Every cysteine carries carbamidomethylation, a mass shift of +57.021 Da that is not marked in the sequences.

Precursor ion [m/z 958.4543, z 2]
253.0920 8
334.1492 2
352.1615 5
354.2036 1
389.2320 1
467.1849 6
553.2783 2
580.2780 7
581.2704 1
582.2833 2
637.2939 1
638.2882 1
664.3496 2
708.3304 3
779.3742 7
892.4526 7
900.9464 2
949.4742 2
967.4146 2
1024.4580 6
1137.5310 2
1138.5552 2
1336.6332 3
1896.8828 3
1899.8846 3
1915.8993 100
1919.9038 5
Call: DHVDLGAALGGMDFEAAAR
Certainty: 0.99
Molecular formula: C81H126N24O28S; Calculated mass: 1914.8894 Da; Precursor error: +2.4 ppm; Share of listed intensity explained: 89%; Cleavages seen: 12 of 18; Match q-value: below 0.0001; Source protein: Serine--tRNA ligase (serS, B8GX53); Position in protein: 144-162; Organism: Caulobacter vibrioides; Neutral mass: 1914.894 Da; Order not shown by the fragments: G11-M12, F14-R19
Marked peaks:
253.0920 b2
334.1492 b3-18
352.1615 b3
467.1849 b4
580.2780 b5
637.2939 b6
664.3496 y6
708.3304 b7
779.3742 b8
892.4526 b9
900.9464 y18^2
949.4742 b10
967.4146 y9
1024.4580 y10
1137.5310 b12
1336.6332 y14
1915.8993 parent

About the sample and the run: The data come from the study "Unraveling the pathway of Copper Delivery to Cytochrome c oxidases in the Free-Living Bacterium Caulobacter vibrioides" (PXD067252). Source species: Caulobacter vibrioides NA1000. Sample conditions: strain: NA1000; material: whole cells. Proteolytic enzyme: trypsin. These spectra were measured on timsTOF Pro.